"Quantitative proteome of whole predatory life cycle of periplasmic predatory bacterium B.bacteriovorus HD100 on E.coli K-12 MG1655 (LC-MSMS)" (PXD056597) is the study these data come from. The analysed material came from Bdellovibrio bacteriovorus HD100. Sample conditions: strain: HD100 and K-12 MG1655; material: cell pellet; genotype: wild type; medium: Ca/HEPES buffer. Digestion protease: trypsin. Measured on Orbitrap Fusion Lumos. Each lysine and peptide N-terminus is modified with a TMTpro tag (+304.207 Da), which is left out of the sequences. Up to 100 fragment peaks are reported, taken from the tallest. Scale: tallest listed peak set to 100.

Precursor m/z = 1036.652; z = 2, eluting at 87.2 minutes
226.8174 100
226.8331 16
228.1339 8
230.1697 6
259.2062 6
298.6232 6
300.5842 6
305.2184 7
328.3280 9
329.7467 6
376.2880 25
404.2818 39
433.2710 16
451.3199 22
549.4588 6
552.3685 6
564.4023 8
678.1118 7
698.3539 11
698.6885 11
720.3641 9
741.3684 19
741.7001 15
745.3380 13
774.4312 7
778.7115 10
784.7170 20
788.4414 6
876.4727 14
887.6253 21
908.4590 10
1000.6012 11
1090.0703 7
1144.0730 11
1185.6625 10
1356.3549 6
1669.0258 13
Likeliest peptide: VPSGEIINAPLLLK, 90%
Molecular formula: C84[13C]14H168N18[15N]4O25
Calculated mass: 2071.2902 Da
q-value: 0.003
Precursor neutral mass: 2071.289 Da
Fragment ions: 376.29 is a1 | 404.28 is b1 | 451.32 is y1 | 564.40 is y2 | 774.43 is b5 | 887.63 is y5 | 1000.60 is b7 | 1669.03 is y13